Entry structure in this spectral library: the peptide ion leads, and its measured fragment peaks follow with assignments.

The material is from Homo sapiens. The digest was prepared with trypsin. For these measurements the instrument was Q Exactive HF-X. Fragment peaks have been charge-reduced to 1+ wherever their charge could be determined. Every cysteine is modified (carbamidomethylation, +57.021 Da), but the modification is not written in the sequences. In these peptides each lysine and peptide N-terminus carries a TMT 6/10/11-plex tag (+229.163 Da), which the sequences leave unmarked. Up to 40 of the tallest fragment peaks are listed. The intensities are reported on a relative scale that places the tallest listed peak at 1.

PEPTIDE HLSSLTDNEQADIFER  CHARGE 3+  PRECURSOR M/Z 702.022
    101.071;0.14 Q immonium
    102.055;0.24 E immonium
    120.081;0.28 F immonium
    136.076;0.18
    175.120;0.65 y1
    215.140;0.34 LT internal
    230.171;0.81 cleaved tag
    243.135;0.39
    304.162;0.14 y2
    342.131;0.14
    367.230;0.78 b1
    376.277;0.57
    434.205;0.15 y3-NH3
    447.314;0.81
    451.231;0.35 y3
    455.215;0.16
    480.315;0.45 b2
    549.337;0.29 b3-H2O
    560.399;0.44
    564.316;0.77 y4
    567.347;0.64 b3
    618.358;0.39
    626.384;0.15 a4
    636.369;0.93 b4-H2O
    654.379;1.00 b4
    658.364;0.26
    679.343;0.39 y5
    688.458;0.30
    739.469;0.26 a5
    749.453;0.20 b5-H2O
    750.381;0.55 y6
    767.464;0.32 b5
    817.501;0.15
    818.504;0.21
    850.501;0.26 b6-H2O
    861.413;0.19 y7-NH3
    878.440;0.31 y7
    983.539;0.36 b7
    1007.483;0.13 y8
    1226.626;0.13 b9
Chance of being right: 99%

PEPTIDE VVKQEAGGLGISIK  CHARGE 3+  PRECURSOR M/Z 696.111
    102.055;0.05 E immonium
    110.072;0.20
    120.081;0.14
    136.076;0.15
    173.150;0.09
    175.119;0.12
    176.160;0.06
    186.153;0.06
    188.160;0.06
    230.171;1.00 cleaved tag
    248.182;0.08
    289.163;0.12
    301.245;0.12 a1
    329.240;0.16 b1
    376.277;0.36 y1
    386.261;0.04
    428.308;0.06 b2
    489.361;0.10 y2
    576.393;0.21 y3
    609.310;0.06
    746.500;0.11 y5
    785.568;0.05 b3
    1014.675;0.11 a5
    1042.669;0.24 b5
    1044.667;0.05 y9
    1113.706;0.09 b6
    1170.731;0.09 b7
    1214.755;0.04
    1227.750;0.22 b8
    1312.838;0.12 a9
    1340.837;0.10 b9
    1397.856;0.25 b10
    1510.949;0.07 b11
    1580.967;0.06
    1598.977;0.06
    1658.999;0.04
    1660.031;0.05
    1759.099;0.06
    1930.205;0.41
    2087.333;0.52
Chance of being right: 99%

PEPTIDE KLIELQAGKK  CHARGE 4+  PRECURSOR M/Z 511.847
    230.171;0.27 cleaved tag
    376.277;0.07 y1
    431.304;0.06 y4²⁺
    559.435;0.10 a1
    587.430;0.14 b1
    633.430;0.03
    672.519;0.12 a2
    700.514;0.16 b2
    704.469;0.06
    785.603;0.08 a3
    790.557;0.04 y3
    813.598;0.12 b3
    861.597;0.03 y4
    914.647;0.07 a4
    942.641;0.25 b4
    972.630;0.02 y5-NH3
    989.652;0.06 y5
    1005.663;0.05
    1027.731;0.02 a5
    1055.725;0.09 b5
    1072.750;0.03
    1075.659;0.05
    1102.738;0.10 y6
    1155.790;0.02 a6
    1183.785;0.10 b6
    1231.781;0.09 y7
    1254.823;0.02 b7
    1344.867;0.04 y8
    1457.948;0.03 y9
    1687.113;0.03
    1713.094;0.03
    1717.115;0.02
    1730.122;0.16
    1735.137;0.23
    1816.213;0.05
    1871.229;0.09
    1888.250;0.97
    1918.248;0.03
    2027.349;0.03
    2044.373;1.00 precursor
Chance of being right: 99%

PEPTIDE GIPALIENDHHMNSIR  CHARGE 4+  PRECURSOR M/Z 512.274
    102.055;0.05 E immonium
    110.072;0.53 H immonium
    120.081;0.13
    136.076;0.19
    158.093;0.06 y1-NH3
    175.119;0.32 y1
    199.181;0.07
    215.140;0.05
    230.171;0.47 cleaved tag
    269.107;0.05 HM internal
    272.172;0.13
    287.193;0.23 b1
    359.204;0.09
    372.282;0.32 a2
    376.277;0.06
    386.261;0.11
    400.277;1.00 b2
    416.236;0.05
    450.173;0.06
    471.350;0.07
    489.279;0.12 y4
    497.330;0.10 b3
    540.372;0.20 a4
    543.363;0.09
    553.294;0.09
    568.367;0.67 b4
    620.320;0.32 y5
    653.456;0.07 a5
    672.404;0.07
    681.452;0.20 b5
    708.426;0.06
    731.483;0.09
    757.379;0.51 y6
    894.438;0.24 y7
    1009.574;0.21
    1123.508;0.07 y9
    1217.523;0.06
    1234.540;0.12 y10-H2O
    1237.686;0.05
    1252.551;0.07 y10
Chance of being right: 99%